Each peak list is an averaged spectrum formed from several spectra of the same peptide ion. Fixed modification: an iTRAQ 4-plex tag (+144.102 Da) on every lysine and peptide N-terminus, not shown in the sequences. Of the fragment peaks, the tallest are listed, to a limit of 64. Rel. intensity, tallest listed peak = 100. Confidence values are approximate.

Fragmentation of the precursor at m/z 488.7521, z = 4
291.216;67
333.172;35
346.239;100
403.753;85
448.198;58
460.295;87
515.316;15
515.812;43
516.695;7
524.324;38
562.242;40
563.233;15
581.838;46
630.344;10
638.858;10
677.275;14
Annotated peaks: y(1)+ (291.216) | y(3)++ (346.239) | y(4)++ (403.753) | y(5)++ (460.295) | y(6)++ (524.324) | y(7)++ (581.838) | y(8)++ (638.858) | b(2)+ (333.172) | b(3)+ (448.198) | b(4)+ (562.242) | y(6)-H2O++ (515.316) | y(6)-NH3++ (515.812) | y(8)-NH3++ (630.344)
Suggested sequence: GMDNNNDQLDKQK (very high, 99%)
Calculated monoisotopic mass: 1950.9795 Da

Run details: Organism(s): Plasmodium falciparum. The spectra were recorded with HCD fragmentation.